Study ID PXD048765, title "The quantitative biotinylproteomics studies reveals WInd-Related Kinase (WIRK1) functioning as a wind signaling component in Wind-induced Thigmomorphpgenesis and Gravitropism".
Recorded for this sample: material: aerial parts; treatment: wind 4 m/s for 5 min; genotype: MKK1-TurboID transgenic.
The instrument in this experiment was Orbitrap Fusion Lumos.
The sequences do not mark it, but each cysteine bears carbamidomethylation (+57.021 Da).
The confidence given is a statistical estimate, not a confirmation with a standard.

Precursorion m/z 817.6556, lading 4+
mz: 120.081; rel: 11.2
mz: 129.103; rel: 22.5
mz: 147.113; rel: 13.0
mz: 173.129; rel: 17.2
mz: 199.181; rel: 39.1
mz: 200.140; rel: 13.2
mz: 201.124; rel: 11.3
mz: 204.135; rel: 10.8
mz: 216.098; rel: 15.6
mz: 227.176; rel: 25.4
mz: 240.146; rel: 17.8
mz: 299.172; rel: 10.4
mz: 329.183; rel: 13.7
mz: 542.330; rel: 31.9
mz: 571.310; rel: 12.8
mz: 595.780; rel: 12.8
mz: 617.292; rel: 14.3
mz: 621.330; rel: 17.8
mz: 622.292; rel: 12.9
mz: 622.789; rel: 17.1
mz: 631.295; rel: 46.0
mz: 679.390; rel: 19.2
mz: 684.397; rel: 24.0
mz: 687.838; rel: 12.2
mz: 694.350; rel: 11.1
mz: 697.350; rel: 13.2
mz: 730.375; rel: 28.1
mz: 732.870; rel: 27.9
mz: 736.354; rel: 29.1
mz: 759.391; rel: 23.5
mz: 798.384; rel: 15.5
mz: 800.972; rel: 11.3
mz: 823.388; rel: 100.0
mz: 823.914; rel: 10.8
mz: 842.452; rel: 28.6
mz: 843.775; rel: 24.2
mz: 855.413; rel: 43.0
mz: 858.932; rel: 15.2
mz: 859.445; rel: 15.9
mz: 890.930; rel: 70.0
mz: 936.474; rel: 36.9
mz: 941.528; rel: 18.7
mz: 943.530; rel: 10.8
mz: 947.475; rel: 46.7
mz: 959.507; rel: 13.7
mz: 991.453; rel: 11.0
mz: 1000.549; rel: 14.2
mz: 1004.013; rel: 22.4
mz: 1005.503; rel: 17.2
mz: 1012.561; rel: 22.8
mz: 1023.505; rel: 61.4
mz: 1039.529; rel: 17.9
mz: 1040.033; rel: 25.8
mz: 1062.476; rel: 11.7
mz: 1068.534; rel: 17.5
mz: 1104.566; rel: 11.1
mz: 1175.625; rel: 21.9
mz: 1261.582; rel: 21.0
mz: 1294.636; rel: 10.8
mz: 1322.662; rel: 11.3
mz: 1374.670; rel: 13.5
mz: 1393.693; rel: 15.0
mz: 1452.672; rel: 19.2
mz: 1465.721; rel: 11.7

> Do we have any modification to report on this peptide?
Yes. The peptide carries the following: oxidation on M20.

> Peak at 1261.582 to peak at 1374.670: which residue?
gap=113.088; residue=leucine or isoleucine (L/I); residue mass=113.084

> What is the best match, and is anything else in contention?
1. DKATSNICTAQALLANMAAM[Oxidation]YAVYHGPAGLK (99%)

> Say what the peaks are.
y1-H2O 129.103; y1 147.113; internal LL-CO 199.181; internal KA 200.140; internal LL 227.176; internal LAN 299.172; y6 542.330; b11++ 595.780; b6 617.292; b12-H2O++ 622.292; b12-NH3++ 622.789; b12++ 631.295; y7 679.390; b13++ 687.838; y13++ 697.350; b7 730.375; y14++ 732.870; y15++ 798.384; y8 842.452; y16++ 855.413; y17-CH4SO++ 858.932; y17-CH4SO++ 13C 859.445; y17++ 890.930; y9 941.528; y18++ 947.475; b9 991.453; y19++ 1004.013; y10 1012.561; y20++ 1039.529; y20++ 13C 1040.033; y11 1175.625; b12 1261.582; y12 1322.662; b13 1374.670; y13 1393.693

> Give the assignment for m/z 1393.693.
m/z: 1393.693 | Ion: y13 | Description: the last 13 residues (AMYAVYHGPAGLK), charge 1+

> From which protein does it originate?
Glycine dehydrogenase (decarboxylating) 1, mitochondrial (GLDP1, Q94B78), residues 395 to 425.